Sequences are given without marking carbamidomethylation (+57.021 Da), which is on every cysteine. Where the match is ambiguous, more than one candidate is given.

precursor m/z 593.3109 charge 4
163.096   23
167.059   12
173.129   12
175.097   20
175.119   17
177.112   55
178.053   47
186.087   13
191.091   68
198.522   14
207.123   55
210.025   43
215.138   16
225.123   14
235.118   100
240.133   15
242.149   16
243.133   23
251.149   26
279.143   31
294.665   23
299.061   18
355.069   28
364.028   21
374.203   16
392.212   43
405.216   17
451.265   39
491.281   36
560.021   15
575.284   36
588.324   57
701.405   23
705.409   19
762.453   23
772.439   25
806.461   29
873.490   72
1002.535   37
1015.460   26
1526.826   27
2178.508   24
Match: IQARPLTCEGELETAIHYLR
Confidence: very likely
Modified residues: only the fixed ones
Elemental formula: C103H168N30O32S
Error: -0.7 ppm
Intensity explained: 27%
Cleavages seen: 8 of 19
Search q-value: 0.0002
Stretches of unproven order: I1-Q2, A3-L12, Y18-L19
Peaks accounted for: 175.119 (y1 +R); 451.265 (y3 +YL); 588.324 (y4 +H); 294.665 (y4^2); 701.405 (y5 +I); 772.439 (y6 +A); 873.490 (y7 +T); 1002.535 (y8 +E); 242.149 (b2 +IQ); 225.123 (b2-NH3); 762.453 (b7-H2O)

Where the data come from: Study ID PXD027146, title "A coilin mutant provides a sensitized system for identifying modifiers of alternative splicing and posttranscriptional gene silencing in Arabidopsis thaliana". The sample material stems from Arabidopsis thaliana. Sample conditions: strain: Col-0; material: seedlings; time: 2 weeks old. For digestion, trypsin was used. The instrument was Q Exactive, and the fragmentation method was HCD.